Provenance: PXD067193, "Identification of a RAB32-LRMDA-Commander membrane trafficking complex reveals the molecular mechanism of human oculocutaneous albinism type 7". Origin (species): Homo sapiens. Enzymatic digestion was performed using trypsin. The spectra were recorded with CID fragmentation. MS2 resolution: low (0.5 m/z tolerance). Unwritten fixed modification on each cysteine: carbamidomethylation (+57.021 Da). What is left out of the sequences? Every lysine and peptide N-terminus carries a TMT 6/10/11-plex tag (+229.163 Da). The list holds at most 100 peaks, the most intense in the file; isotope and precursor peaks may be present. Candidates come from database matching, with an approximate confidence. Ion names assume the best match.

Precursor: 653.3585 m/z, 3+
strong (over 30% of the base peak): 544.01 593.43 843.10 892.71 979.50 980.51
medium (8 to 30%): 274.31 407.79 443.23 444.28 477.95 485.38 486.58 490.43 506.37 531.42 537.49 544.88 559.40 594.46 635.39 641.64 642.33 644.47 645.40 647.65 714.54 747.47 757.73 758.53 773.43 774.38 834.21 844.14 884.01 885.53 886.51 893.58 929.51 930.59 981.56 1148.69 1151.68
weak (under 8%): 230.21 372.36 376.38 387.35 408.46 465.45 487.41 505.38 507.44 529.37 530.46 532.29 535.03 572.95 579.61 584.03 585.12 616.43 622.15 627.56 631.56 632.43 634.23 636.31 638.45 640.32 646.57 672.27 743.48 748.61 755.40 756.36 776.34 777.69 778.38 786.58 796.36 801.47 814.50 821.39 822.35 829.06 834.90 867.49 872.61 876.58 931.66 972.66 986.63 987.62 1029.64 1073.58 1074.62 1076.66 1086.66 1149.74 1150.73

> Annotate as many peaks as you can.
b16 2+ (843.10), b17 2+ (892.71), b11 2+ (593.43), b10 2+ (544.01), y7 (773.43), y6 (645.40), precursor-H2O 3+ (647.65), y2 (274.31), y7 13C (774.38), b13 2+ (714.54), y4 (444.28), b16-H2O 2+ (834.21), y5 (531.42), b9-H2O 2+ (506.37), y11 2+ (537.49), b7 (885.53), y9 (929.51), y3 (387.35), b6 (814.50), b8 (972.66), b9 (1029.64), y12 2+ (572.95), y10 (986.63), y11 (1073.58), b10 (1086.66), y9 2+ (465.45), b5 (743.48), y5 13C (532.29), y8 (872.61), b7-H2O (867.49), y6 13C (646.57), y7-H2O (755.40)

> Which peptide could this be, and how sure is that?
{"SVNVNAASGGVQNSGIVR": "very strong"}